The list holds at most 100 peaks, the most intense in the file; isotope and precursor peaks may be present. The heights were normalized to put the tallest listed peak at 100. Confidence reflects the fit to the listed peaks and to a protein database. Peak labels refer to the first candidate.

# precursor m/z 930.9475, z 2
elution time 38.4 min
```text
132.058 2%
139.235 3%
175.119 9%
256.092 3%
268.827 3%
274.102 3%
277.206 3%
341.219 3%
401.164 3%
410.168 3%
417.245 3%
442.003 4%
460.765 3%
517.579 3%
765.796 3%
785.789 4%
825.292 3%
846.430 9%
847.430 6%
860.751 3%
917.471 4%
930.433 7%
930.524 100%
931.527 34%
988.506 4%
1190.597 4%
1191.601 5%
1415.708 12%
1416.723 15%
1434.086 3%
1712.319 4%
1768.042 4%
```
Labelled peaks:
  175.12 y1
  256.09 b3-H2O
  274.10 b3
  846.43 y8
  847.43 y8 iso1
  917.47 y9
  988.51 y10
  1190.60 y12
  1191.60 y12 iso1
  1415.71 y15
  1416.72 y15 iso1
Peptide candidates:
1) DSAATPGATTAAPTATVSDR (prob. 0.90)
Mods: none
Elemental formula: C75H125N23O32
Monoisotopic mass: 1859.8861 Da
Mass error: -3.0 ppm
Bonds covered: 7 of 19
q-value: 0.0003
Taxon: Sparus aurata

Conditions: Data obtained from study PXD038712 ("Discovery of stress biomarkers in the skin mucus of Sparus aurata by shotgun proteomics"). Origin (species): Sparus aurata. The sample: material: skin mucus; treatment: hypoxia. The sample was digested using trypsin. Source instrument: Q Exactive.